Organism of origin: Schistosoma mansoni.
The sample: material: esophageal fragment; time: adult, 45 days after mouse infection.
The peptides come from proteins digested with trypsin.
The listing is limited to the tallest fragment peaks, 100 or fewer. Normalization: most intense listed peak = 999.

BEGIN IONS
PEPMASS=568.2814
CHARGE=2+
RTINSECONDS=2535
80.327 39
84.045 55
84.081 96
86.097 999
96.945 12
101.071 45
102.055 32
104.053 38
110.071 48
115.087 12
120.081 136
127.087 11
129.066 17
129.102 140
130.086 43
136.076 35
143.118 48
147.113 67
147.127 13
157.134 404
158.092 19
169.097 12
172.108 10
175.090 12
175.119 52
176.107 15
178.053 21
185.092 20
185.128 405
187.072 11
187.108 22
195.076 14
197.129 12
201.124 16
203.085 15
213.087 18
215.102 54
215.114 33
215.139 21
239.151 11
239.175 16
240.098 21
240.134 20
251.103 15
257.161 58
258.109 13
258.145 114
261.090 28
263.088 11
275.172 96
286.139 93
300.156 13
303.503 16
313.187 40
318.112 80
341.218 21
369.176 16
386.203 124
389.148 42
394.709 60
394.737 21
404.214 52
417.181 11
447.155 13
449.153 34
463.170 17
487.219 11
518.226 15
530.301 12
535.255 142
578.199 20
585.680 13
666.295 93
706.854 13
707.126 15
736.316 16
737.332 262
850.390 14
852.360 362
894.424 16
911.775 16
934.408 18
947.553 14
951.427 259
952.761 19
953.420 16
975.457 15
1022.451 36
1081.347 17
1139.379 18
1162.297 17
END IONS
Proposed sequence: LAVDAMMEQK 90%
Modified residues: none
Molecular formula: C47H82N12O16S2
Share of listed intensity explained: 79%
Order taken from the database: L1-A2
Peak annotations:
- E-H2O immonium, 84.045
- K-NH3 immonium, 84.081
- L/I immonium, 86.097
- Q immonium, 101.071
- E immonium, 102.055
- M immonium, 104.053
- y1-H2O, 129.102
- y1-NH3, 130.086
- y1, 147.113
- a2, 157.134
- internal AM-CO, 175.090
- b2, 185.128
- internal DA, 187.072
- internal VD-CO, 187.108
- internal AM, 203.085
- internal VD, 215.102
- internal EQ-H2O, 240.098
- y2-H2O, 257.161
- internal EQ, 258.109
- y2-NH3, 258.145
- internal ME, 261.090
- internal MM, 263.088
- y2, 275.172
- internal AVD, 286.139
- internal DAM, 318.112
- y3-H2O, 386.203
- internal MEQ, 389.148
- y3, 404.214
- internal VDAM, 417.181
- internal DAMM, 449.153
- internal AMME, 463.170
- y4-NH3, 518.226
- y4, 535.255
- y5, 666.295
- y6, 737.332
- y7, 852.360
- y8-NH3, 934.408
- y8, 951.427